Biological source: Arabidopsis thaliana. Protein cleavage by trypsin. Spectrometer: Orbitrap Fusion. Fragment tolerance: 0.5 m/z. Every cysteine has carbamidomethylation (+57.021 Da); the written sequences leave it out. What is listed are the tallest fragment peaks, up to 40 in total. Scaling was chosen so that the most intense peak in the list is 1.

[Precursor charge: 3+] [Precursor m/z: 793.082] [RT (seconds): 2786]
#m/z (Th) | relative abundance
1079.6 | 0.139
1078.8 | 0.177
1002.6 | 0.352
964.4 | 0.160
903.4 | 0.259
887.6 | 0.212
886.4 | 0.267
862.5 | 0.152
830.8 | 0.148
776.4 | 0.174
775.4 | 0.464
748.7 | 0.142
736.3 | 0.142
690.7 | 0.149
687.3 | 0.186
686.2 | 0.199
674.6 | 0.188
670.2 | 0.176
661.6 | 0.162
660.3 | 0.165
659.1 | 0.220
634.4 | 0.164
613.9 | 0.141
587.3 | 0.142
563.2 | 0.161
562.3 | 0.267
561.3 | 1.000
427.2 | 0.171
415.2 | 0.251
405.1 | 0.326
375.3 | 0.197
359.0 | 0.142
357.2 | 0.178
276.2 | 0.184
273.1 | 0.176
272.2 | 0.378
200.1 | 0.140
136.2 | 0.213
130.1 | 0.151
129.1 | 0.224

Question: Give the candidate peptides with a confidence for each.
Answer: FKVPDVMFNPSIVQTIPGMEK, 99%

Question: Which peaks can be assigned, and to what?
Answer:
561.3  y5
775.4  y7
1002.6  y9
886.4  y8-NH3
562.3  y5 isotope
903.4  y8
129.1  y1-H2O
375.3  b3
674.6  y6
276.2  y2 or b2
1078.8  b9
776.4  y7 isotope
964.4  b8
587.3  b5
1079.6  b9 isotope